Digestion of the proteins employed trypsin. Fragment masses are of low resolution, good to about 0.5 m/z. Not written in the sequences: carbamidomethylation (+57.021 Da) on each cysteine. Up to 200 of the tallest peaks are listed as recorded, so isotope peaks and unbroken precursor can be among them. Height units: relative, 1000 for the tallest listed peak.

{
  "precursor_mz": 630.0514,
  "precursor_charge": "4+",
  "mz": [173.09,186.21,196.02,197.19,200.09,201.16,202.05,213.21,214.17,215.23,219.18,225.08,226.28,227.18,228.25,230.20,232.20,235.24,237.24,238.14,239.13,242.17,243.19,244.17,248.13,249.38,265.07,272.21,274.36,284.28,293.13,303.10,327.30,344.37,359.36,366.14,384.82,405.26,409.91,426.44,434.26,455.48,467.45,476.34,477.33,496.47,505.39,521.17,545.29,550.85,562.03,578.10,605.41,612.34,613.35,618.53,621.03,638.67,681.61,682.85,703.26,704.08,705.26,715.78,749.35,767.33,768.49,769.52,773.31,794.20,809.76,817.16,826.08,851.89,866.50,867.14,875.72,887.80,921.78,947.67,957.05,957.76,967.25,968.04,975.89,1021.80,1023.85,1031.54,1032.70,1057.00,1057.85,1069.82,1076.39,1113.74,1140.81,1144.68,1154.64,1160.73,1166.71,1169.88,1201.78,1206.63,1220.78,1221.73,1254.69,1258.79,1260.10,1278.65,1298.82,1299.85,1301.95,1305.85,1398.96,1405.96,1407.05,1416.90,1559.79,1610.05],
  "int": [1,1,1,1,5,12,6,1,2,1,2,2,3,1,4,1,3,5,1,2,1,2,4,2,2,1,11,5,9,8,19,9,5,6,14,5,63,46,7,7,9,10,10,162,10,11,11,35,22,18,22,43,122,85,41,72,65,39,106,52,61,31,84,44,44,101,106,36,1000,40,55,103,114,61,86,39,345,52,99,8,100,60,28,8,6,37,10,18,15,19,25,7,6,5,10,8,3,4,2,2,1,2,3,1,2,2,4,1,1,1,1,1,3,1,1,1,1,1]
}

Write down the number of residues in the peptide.
Its length is 23 residues.

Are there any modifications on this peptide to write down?
None to report.

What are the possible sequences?
TVGDVIGQYHPHGDSSVYEAMVR - 99%

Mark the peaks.
773.31 = y21(3+); 875.72 = b17(2+); 476.34 = y4; 605.41 = y5; 826.08 = b16(2+); 768.49 = y6; 681.61 = b13(2+) or b19(3+); 817.16 = b16-18(2+); 767.33 = y21-18(3+); 957.05 = b18(2+); 866.50 = b17-18(2+); 705.26 = b20(3+); 384.82 = y6(2+); 405.26 = y3; 638.67 = b18(3+); 1021.80 = b19(2+); 769.52 = y6 M+1; 967.25 = y17(2+); 477.33 = y4 M+1

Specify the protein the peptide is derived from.
DNA topoisomerase 4 subunit A (parC, Q93KF4), residues 66 to 88.

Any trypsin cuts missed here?
No, none.

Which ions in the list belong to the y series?
y3, y4, y5, y6, y17 and y21.